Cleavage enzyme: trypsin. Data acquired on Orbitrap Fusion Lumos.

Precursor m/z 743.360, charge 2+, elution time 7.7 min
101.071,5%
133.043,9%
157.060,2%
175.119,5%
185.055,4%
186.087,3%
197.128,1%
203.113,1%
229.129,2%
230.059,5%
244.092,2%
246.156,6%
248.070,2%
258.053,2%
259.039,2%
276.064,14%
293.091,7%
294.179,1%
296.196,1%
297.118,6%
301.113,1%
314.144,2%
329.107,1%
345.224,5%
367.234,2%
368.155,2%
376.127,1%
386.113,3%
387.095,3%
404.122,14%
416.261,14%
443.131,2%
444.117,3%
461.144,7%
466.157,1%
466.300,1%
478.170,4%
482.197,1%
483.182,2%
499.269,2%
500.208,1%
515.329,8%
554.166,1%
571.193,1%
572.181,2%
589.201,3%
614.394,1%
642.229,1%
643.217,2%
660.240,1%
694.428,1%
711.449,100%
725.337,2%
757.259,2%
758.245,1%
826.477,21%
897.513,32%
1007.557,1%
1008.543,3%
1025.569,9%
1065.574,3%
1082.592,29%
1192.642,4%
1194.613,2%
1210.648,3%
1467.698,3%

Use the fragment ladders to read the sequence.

Precursor m/z = 743.360, charge = 2+, neutral mass = 1484.705 Da.

y series, C-terminal end first, starting from the mass of water plus a proton (19.018):
y1 175.119: +156.101 = R
y2 246.156: +71.037 = A
y3 345.224: +99.068 = V
y4 416.261: +71.037 = A
y5 515.329: +99.068 = V
y6 614.394: +99.065 = V
y7 711.449: +97.055 = P
y8 826.477: +115.028 = D
y9 897.513: +71.036 = A
y10 1025.569: +128.056 = Q
y11 1082.592: +57.023 = G
y12 1210.648: +128.056 = Q
Going from the last y ion to the whole peptide (MH+): 275.06 = a gap, perhaps C(+57.02) + D

b ions read from the N-terminal end; the starting point is a proton (1.007):
b2 276.064: +275.057 = a gap, perhaps C(+57.02) + D
b3 404.122: +128.058 = Q
b4 461.144: +57.022 = G
b5 589.201: +128.057 = Q
b6 660.240: +71.039 = A

Result: [275.057 Da]QGQADPVVAVAR, incomplete where a mass is shown.

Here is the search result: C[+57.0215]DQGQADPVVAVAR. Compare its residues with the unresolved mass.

275.057: C[+57.0215]D, 275.058 by calculation
Total: 1484.704 Da calculated, 1484.705 Da from the precursor.

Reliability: confident, 99%
Peak assignments: y7 = 711.45, y9 = 897.51, y11 = 1082.59, y8 = 826.48, y4 = 416.26, b2 = 276.06, b3 = 404.12, y10 = 1025.57, a1 = 133.04, y5 = 515.33, b4 = 461.14, y2 = 246.16, y1 = 175.12, y3 = 345.22, imm Q = 101.07, y12-H2O = 1192.64, y12 = 1210.65, y10-NH3 = 1008.54, b4-NH3 = 444.12, b3-NH3 = 387.10, b3-H2O = 386.11, int. QG = 186.09, y11-NH3 = 1065.57, b5 = 589.20, int. PVVA = 367.23, b4-H2O = 443.13, b2-H2O = 258.05, a2 = 248.07, b5-NH3 = 572.18, int. QGQ = 314.14, b7-H2O = 757.26, b6-NH3 = 643.22, int. DQ = 244.09, y2-NH3 = 229.13, int. PVV = 296.20, b7-NH3 = 758.25, int. PV = 197.13, int. DQG = 301.11, a3 = 376.13, b5-H2O = 571.19, y10-H2O = 1007.56, b6 = 660.24, y6 = 614.39, int. PVVAV = 466.30, b6-H2O = 642.23, y7-NH3 = 694.43